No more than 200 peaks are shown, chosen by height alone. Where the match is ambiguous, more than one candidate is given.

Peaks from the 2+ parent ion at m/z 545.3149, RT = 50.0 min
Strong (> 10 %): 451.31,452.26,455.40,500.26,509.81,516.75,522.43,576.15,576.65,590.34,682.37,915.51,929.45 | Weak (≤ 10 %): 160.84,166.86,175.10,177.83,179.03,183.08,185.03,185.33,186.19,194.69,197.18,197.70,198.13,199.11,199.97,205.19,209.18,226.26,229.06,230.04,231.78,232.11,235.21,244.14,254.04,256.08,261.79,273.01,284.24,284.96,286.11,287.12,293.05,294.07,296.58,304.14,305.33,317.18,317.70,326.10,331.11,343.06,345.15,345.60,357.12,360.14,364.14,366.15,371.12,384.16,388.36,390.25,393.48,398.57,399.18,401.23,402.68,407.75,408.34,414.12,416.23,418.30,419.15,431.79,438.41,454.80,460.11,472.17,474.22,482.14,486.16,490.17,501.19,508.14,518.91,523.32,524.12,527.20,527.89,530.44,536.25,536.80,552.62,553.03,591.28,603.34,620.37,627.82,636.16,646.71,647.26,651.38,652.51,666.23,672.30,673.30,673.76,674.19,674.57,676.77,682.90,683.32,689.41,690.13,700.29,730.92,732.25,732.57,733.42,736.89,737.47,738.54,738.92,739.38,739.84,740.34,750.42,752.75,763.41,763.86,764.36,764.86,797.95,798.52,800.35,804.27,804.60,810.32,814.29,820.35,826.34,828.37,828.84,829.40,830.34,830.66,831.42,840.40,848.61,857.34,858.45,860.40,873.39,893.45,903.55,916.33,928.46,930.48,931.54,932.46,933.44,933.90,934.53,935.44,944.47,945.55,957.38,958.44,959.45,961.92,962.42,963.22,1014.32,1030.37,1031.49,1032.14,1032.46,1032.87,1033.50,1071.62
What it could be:
* (tmtpro)-LGDVPER: firm, 98%
Explained intensity: 38%; From protein: Abortive infection protein (KY5_4181c, A0A291QBW2); Organism: Streptomyces formicae; Precursor neutral mass: 1088.615 Da; Residues whose order the peaks leave open: G2-D3
Marked peaks: 500.26 [y4] | 590.34 [b3] | 915.51 [b6] | 536.25 [parent-H2O(2+)] | 689.41 [b4] | 501.19 [y4+i] | 418.30 [b1] | 401.23 [y3] | 672.30 [y6] | 384.16 [y3-NH3] | 304.14 [y2] | 591.28 [b3+i] | 175.10 [y1] | 673.30 [y6+i] | 916.33 [b6+i]

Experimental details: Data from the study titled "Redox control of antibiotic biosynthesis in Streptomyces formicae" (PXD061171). Taxonomy: Streptomyces formicae. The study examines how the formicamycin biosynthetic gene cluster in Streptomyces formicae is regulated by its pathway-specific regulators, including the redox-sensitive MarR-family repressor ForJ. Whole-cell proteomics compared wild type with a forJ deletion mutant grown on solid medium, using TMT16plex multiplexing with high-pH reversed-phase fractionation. Sample details: material: whole-cell biomass; medium: SFM agar; time: 5 days growth. The sample was digested using trypsin. Fragment spectra were generated by CID and measured on Orbitrap Eclipse. Fragment tolerance: 0.5 m/z.